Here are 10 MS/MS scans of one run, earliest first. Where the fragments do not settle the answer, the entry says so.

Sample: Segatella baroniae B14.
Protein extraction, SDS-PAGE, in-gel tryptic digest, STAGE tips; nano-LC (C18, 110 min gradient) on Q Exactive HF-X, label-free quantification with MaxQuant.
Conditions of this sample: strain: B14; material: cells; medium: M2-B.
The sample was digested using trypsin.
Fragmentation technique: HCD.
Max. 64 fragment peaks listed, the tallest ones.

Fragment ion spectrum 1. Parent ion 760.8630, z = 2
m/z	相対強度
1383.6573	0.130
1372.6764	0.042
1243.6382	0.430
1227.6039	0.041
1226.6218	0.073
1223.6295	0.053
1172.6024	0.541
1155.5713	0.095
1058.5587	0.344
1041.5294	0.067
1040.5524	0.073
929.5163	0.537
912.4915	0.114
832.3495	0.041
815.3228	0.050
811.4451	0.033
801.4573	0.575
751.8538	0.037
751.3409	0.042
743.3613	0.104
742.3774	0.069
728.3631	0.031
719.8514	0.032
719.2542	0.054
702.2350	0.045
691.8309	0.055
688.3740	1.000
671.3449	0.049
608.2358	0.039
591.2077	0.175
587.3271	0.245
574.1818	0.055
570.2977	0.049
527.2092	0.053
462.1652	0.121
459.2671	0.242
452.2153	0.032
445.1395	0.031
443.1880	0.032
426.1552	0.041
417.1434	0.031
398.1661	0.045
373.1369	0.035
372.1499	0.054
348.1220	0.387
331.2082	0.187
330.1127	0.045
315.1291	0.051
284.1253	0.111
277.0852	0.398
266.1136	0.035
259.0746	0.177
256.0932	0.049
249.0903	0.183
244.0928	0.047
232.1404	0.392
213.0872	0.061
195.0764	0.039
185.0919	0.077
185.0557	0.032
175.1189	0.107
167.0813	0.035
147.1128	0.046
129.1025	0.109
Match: M(ox)EANEQITQQVGR with an M+1 precursor (confidence 99%)
Formula: C60H102N20O24S
Explained intensity: 86%
Bond coverage: 12 of 12
From protein: Uncharacterized protein (PBR_0144, D8DXV9)
Stretches of unproven order: none
Assignments:
y1	175.1189
b2-CH4SO	213.0872
y2	232.1404
NE internal	244.0928
a2	249.0903
b2-H2O	259.0746
b2	277.0852
b3-CH4SO	284.1253
EAN internal	315.1291
b3-H2O	330.1127
y3	331.2082
b3	348.1220
NEQ internal	372.1499
b4-CH4SO	398.1661
ANEQ internal	443.1880
b4-NH3	445.1395
y4	459.2671
b4	462.1652
b5-CH4SO	527.2092
y5-NH3	570.2977
b5-NH3	574.1818
y5	587.3271
b5	591.2077
y6-NH3	671.3449
y6	688.3740
b6-NH3	702.2350
parent-CH4SO++	728.3631
parent-NH3++	751.8538
y7	801.4573
b7-NH3	815.3228
b7	832.3495
y8-NH3	912.4915
y8	929.5163
y9-H2O	1040.5524
y9-NH3	1041.5294
y9	1058.5587
y10-NH3	1155.5713
y10	1172.6024
y11-NH3	1226.6218
y11	1243.6382
y12	1372.6764

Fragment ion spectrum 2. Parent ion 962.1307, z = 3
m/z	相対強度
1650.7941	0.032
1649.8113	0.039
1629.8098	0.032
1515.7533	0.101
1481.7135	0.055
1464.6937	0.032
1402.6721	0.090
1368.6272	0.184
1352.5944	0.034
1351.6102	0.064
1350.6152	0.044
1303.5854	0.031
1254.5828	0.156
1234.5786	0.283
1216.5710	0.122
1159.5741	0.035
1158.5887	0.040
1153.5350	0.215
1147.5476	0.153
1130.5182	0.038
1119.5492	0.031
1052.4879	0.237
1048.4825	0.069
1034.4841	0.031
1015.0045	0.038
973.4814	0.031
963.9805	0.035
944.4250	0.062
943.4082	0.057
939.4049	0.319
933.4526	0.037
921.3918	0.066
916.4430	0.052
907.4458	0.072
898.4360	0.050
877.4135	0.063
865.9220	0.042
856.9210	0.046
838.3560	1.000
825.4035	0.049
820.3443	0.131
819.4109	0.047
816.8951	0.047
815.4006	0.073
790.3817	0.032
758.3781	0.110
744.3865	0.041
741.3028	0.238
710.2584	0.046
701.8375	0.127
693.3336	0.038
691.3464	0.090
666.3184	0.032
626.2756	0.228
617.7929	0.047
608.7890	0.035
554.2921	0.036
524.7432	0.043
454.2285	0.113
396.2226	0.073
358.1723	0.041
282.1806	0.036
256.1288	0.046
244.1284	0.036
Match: DKNPVHQNDVSPALNTTLTPN(deam)GDGSYK with an M+1 precursor (confidence 90%)
Formula: C122H191N35O46
Explained intensity: 90%
Bond coverage: 20 of 26
From protein: Lipocalin-like domain-containing protein (PBR_1094, D8E005)
Stretches of unproven order: D1-K2, P4-V5, G22-D23, G24-K27
Assignments:
b2	244.1284
SPA internal	256.1288
PAL internal	282.1806
b3	358.1723
PALN internal	396.2226
y4	454.2285
b9++	524.7432
b5	554.2921
b11-H2O++	608.7890
b11++	617.7929
y6	626.2756
b12++	666.3184
b6	691.3464
b13++	701.8375
y7	741.3028
b14++	758.3781
b15++	815.4006
y16-NH3++	816.8951
b7	819.4109
y8-H2O	820.3443
y16++	825.4035
y8	838.3560
b16-H2O++	856.9210
b16++	865.9220
b17-H2O++	907.4458
b17++	916.4430
y9-H2O	921.3918
b8	933.4526
y9	939.4049
b18-H2O++	963.9805
b19-NH3++	1015.0045
y10-H2O	1034.4841
b9	1048.4825
y10	1052.4879
a10	1119.5492
b10-NH3	1130.5182
b10	1147.5476
y11	1153.5350
b11-H2O	1216.5710
b11	1234.5786
y12	1254.5828
y13-H2O	1350.6152
y13-NH3	1351.6102
y13	1368.6272
b13	1402.6721
y14-NH3	1464.6937
y14	1481.7135
b14	1515.7533
y16	1649.8113

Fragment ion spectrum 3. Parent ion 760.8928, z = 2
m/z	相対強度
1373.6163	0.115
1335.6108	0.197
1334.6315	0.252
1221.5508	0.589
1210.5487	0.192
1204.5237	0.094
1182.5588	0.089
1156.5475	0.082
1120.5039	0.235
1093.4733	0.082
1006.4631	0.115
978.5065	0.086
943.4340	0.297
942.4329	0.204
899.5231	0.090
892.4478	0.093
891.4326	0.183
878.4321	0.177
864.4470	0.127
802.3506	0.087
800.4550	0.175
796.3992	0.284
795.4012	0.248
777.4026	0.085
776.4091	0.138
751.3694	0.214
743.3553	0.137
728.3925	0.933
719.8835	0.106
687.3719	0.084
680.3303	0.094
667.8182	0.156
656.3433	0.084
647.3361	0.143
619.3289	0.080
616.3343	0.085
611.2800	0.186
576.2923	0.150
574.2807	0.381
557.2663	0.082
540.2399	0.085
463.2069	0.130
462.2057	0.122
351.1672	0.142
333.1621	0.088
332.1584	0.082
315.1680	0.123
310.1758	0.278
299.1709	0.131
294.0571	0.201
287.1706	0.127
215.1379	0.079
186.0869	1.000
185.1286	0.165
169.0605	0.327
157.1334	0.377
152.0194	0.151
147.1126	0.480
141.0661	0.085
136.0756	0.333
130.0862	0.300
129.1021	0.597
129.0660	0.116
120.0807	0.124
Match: KADNQVLASLEGM(ox)K with an M+1 precursor (confidence 99%)
Formula: C63H110N18O23S
Explained intensity: 31%
Bond coverage: 7 of 13
From protein: BNR/Asp-box repeat domain protein (PBR_0538, D8DZS3)
Stretches of unproven order: K1-D3, N4-Q5, S9-E11, G12-M13
Assignments:
y1-H2O	129.1021
y1-NH3	130.0862
y1	147.1126
a3	287.1706
b3	315.1680
y3-H2O	333.1621
y3	351.1672
y4-H2O	462.2057
b5-NH3	540.2399
b5	557.2663
y6-CH4SO	616.3343
b6	656.3433
y6	680.3303
y7-CH4SO	687.3719
parent-CH4SO++	728.3925
y7	751.3694
y8-CH4SO	800.4550
y8	864.4470
y9-CH4SO	899.5231

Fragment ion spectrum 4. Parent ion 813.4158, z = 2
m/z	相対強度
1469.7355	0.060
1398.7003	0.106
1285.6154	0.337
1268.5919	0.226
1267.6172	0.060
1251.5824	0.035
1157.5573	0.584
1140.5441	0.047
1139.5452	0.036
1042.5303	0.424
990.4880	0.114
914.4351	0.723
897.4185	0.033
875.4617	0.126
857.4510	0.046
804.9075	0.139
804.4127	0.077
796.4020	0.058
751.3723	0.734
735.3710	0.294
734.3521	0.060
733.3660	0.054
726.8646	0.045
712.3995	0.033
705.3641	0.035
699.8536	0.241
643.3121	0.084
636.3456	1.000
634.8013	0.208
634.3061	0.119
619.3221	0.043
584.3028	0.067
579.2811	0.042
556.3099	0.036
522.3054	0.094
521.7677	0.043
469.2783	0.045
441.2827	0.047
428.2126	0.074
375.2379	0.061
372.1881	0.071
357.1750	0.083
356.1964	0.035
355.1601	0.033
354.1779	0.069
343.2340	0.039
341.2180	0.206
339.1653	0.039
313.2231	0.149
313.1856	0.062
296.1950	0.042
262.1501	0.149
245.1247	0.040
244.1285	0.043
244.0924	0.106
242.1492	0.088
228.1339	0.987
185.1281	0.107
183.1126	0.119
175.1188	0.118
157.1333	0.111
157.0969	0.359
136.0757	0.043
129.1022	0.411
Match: GVALQDKYN(deam)NFISR (confidence 99%)
Formula: C72H112N20O23
Explained intensity: 94%
Bond coverage: 12 of 13
From protein: Putative lipoprotein (PBR_1964, D8DWD4)
Stretches of unproven order: G1-V2
Assignments:
a2	129.1022
immonium Y	136.0757
b2	157.0969
AL-CO internal	157.1333
y1	175.1188
AL internal	185.1281
b3	228.1339
LQ internal	242.1492
QD internal	244.0924
DK internal	244.1285
y2-NH3	245.1247
y2	262.1501
ALQ internal	313.1856
a4	313.2231
b4	341.2180
LQD internal	357.1750
QDK internal	372.1881
y3	375.2379
ALQD internal	428.2126
a5	441.2827
b5	469.2783
y8++	521.7677
y4	522.3054
a6	556.3099
y9++	579.2811
b6	584.3028
y5-NH3	619.3221
y10-H2O++	634.3061
y10-NH3++	634.8013
y5	636.3456
y10++	643.3121
y11++	699.8536
b7	712.3995
y12-NH3++	726.8646
y6-H2O	733.3660
y6-NH3	734.3521
y12++	735.3710
y6	751.3723
parent-H2O++	804.4127
parent-NH3++	804.9075
b8-H2O	857.4510
b8	875.4617
y7	914.4351
b9	990.4880
y8	1042.5303
y9-H2O	1139.5452
y9-H2O isotope	1140.5441
y9	1157.5573
y10-NH3	1268.5919
y10	1285.6154
y11	1398.7003
y12	1469.7355

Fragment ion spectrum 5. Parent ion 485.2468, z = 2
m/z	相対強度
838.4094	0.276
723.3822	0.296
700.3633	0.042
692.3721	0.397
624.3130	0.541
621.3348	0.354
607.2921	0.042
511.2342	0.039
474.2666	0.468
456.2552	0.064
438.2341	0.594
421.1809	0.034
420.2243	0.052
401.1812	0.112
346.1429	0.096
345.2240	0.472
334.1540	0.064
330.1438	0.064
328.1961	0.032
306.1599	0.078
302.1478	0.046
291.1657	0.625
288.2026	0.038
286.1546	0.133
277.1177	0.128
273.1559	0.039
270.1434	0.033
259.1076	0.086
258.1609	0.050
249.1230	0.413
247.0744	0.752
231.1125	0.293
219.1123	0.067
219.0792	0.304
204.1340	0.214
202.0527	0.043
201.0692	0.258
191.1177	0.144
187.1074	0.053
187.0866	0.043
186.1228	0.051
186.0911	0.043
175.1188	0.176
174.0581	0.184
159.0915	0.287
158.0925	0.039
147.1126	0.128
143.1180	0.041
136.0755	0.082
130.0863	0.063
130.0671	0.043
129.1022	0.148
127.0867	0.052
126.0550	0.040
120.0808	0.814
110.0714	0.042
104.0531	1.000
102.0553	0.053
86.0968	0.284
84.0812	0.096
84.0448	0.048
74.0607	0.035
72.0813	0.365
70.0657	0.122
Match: EFAFEGIR with an M+1 precursor (confidence 99%)
Formula: C45H65N11O13
Explained intensity: 33%
Bond coverage: 7 of 7
From protein: RagB/SusD domain protein (PBR_0182, D8DZX5)
Stretches of unproven order: none
Assignments:
immonium E-H2O	84.0448
immonium L/I	86.0968
a1	102.0553
immonium F	120.0808
y1-NH3	158.0925
y1	175.1188
a2	249.1230
b2-H2O	259.1076
b2	277.1177
y2	288.2026
y3-NH3	328.1961
b3-H2O	330.1438
y3	345.2240
y7++	420.2243
y4-H2O	456.2552
y4	474.2666
y5	621.3348
y6	692.3721

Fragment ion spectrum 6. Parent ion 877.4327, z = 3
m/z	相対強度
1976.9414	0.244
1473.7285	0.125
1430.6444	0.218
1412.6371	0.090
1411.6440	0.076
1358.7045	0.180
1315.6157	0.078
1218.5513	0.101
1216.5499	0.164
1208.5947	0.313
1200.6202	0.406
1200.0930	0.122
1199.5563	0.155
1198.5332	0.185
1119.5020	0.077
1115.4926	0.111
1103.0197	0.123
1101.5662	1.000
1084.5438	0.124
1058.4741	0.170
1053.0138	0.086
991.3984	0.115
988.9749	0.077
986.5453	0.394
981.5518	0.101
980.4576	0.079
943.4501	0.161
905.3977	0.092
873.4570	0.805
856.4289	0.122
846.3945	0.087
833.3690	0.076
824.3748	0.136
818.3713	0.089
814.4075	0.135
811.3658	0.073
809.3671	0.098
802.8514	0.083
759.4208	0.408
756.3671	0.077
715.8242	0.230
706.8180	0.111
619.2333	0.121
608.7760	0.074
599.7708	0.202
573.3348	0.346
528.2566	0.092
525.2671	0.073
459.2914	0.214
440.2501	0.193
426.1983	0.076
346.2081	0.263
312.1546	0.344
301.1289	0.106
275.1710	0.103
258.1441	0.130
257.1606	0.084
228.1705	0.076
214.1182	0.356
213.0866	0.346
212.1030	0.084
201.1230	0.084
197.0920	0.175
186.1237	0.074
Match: VNPDVKPNYEDGTVDINWNLAQK with an M+1 precursor (confidence 99%)
Formula: C116H177N31O39
Explained intensity: 67%
Bond coverage: 14 of 22
From protein: Putative outer membrane protein (PBR_0535, D8DZS0)
Stretches of unproven order: V1-N2, P3-D4, P7-E10, G12-V14, Q22-K23
Assignments:
a2	186.1237
b2-NH3	197.0920
TV internal	201.1230
NP internal	212.1030
PD internal	213.0866
b2	214.1182
VK internal	228.1705
y2-H2O	257.1606
y2-NH3	258.1441
y2	275.1710
NW internal	301.1289
PDV internal	312.1546
y3	346.2081
b4	426.1983
PDVK internal	440.2501
y4	459.2914
b5	525.2671
INWN internal	528.2566
y5	573.3348
PNYED internal	619.2333
b13-NH3++	706.8180
y6	759.4208
y7-NH3	856.4289
y7	873.4570
y17-NH3++	980.4576
y8	986.5453
y17++	988.9749
y18++	1053.0138
y9-NH3	1084.5438
y9	1101.5662
y21++	1208.5947
y12	1358.7045
b13-H2O	1411.6440
b13-NH3	1412.6371
y13	1473.7285
y17	1976.9414

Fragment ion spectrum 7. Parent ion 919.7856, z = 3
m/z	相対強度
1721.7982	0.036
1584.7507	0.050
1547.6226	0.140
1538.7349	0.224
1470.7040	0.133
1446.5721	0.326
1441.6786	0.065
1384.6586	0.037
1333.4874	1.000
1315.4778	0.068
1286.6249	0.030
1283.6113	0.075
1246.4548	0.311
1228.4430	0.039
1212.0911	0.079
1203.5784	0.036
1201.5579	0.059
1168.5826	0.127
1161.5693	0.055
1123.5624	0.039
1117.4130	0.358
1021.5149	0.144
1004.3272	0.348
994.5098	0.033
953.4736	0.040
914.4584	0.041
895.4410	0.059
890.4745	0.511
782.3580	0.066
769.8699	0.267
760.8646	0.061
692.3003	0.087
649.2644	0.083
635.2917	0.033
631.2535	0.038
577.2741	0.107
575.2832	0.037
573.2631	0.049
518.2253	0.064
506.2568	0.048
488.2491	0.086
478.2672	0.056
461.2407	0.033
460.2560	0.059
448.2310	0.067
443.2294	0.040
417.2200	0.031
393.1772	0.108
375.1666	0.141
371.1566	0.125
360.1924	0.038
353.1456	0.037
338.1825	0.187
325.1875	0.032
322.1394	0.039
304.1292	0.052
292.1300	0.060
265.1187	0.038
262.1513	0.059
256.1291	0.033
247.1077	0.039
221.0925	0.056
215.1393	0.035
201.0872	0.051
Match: YGITGTTEVLHNPSYEVLFEEETK with an M+1 precursor (confidence 90%)
Formula: C124H186N28O43
Explained intensity: 12%
Bond coverage: 12 of 23
From protein: Phosphoenolpyruvate carboxykinase (ATP) (pckA, D8DZS4)
Stretches of unproven order: Y1-G2, G5-L10, P13-S14, E20-K24
Assignments:
b2	221.0925
b4-H2O	417.2200
y7++	448.2310
b6-H2O	575.2832
y5	635.2917
y6	782.3580
y7	895.4410
y8	994.5098
y9	1123.5624
y20++	1161.5693
y21-NH3++	1203.5784
y21++	1212.0911
b12	1286.6249
b14	1470.7040
y13	1584.7507
y14	1721.7982

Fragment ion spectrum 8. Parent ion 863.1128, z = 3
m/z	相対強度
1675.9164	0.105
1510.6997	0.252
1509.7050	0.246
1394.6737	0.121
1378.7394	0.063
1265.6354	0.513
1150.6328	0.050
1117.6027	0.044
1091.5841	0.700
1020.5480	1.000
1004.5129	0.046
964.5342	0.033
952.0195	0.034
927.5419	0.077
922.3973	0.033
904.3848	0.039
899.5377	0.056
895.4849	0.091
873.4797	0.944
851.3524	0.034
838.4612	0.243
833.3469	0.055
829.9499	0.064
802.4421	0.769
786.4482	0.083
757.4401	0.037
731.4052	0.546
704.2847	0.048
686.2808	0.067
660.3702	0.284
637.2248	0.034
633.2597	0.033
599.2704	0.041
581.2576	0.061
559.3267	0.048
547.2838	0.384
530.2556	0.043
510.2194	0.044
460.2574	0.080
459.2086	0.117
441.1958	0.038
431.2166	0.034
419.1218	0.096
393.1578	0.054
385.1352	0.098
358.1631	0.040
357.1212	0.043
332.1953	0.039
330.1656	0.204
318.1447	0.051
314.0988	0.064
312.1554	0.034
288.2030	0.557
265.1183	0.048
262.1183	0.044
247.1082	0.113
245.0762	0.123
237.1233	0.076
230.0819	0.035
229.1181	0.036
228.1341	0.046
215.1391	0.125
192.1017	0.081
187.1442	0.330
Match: YTASFNLNPSLLDNHLNINLNAK with an M+1 precursor (confidence 80%) / YTASFN(deam)LNPSLLDNHLNINLNAK (confidence 20%)
Either deamidation, or the instrument picked a heavier isotope.
From protein: Outer membrane protein (PBR_0332, D8DXY3)
Assignments (best match):
a2	237.1233
b2-H2O	247.1082
b2	265.1183
b3-H2O	318.1447
y3	332.1953
y5	559.3267
y7	786.4482
y15-NH3++	829.9499
y15++	838.4612
y16++	895.4849
y8	899.5377
y17++	952.0195
y20-NH3++	1117.6027
y10	1150.6328
y11	1265.6354
y12	1378.7394
y15	1675.9164

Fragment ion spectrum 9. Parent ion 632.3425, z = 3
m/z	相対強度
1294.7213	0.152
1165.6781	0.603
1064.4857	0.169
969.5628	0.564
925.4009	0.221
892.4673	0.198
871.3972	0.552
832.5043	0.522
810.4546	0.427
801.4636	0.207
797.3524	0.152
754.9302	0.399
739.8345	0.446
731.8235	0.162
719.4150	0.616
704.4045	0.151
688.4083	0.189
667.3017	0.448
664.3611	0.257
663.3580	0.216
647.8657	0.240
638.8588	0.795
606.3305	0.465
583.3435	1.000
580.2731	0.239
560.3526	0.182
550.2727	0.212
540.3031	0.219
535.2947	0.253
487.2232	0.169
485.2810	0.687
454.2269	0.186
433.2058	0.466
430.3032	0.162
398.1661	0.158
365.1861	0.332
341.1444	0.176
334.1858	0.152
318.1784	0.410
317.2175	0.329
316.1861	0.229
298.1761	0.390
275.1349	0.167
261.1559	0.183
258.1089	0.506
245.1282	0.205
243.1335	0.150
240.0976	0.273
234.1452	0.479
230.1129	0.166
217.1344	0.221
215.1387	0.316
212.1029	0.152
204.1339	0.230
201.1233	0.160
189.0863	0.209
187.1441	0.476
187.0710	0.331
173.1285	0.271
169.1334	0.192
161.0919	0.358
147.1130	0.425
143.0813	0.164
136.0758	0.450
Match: AGEQTIEPVHLLAGIMSK with an M+1 precursor (confidence 99%)
Formula: C83H140N22O26S
Explained intensity: 53%
Bond coverage: 13 of 17
From protein: Chaperone protein ClpB (clpB, D8DVM8)
Stretches of unproven order: A1-E3, P8-V9, G14-I15
Assignments:
y1	147.1130
GE internal	187.0710
TI-CO internal	187.1441
TI internal	215.1387
a3	230.1129
y2	234.1452
b3-H2O	240.0976
IE internal	243.1335
b3	258.1089
PVH internal	334.1858
y3	365.1861
y9++	485.2810
y5	535.2947
PVHLL internal	560.3526
y11++	583.3435
y6	606.3305
y12-H2O++	638.8588
y12++	647.8657
y13++	704.4045
y7	719.4150
y14++	754.9302
y15-NH3++	810.4546
y8	832.5043
y9	969.5628
y11	1165.6781
y12	1294.7213

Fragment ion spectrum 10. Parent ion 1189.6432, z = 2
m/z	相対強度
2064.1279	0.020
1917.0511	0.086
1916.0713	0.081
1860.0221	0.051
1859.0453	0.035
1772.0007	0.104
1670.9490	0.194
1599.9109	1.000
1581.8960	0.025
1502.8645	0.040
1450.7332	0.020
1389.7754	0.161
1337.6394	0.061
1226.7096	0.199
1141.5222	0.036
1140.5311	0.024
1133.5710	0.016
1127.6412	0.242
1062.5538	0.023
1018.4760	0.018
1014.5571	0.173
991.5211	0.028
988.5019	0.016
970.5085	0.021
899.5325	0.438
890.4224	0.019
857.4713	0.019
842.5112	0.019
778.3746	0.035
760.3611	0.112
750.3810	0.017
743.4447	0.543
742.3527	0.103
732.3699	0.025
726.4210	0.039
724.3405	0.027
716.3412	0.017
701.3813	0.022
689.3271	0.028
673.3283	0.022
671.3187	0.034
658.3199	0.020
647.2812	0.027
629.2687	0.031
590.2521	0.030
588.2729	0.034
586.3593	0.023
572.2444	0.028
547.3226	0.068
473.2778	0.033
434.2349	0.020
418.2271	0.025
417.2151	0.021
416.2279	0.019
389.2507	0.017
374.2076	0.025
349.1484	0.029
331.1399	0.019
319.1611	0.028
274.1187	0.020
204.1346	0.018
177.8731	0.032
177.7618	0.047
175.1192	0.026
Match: GIGSFGSTAPLYVIDGVPVGTTIR with an M+1 precursor (confidence 99%)
Formula: C108H173N27O33
Explained intensity: 79%
Bond coverage: 16 of 23
From protein: TonB-dependent outer membrane receptor (PBR_0340, D8DXZ1)
Stretches of unproven order: G1-F5, P18-V19, G20-T21, T22-I23
Assignments:
y1	175.1192
GSFG internal	349.1484
PLY internal	374.2076
y3	389.2507
y4-NH3	473.2778
y5	547.3226
PLYVI internal	586.3593
b7-H2O	588.2729
b8-H2O	689.3271
y7-NH3	726.4210
y7	743.4447
a9	750.3810
b9-H2O	760.3611
b9	778.3746
y8	842.5112
y9	899.5325
b11-H2O	970.5085
b11	988.5019
y10	1014.5571
y11	1127.6412
b12-H2O	1133.5710
y12	1226.7096
y13	1389.7754
y14	1502.8645
y15-H2O	1581.8960
y15	1599.9109
y16	1670.9490
y17	1772.0007
y18	1859.0453
y19	1916.0713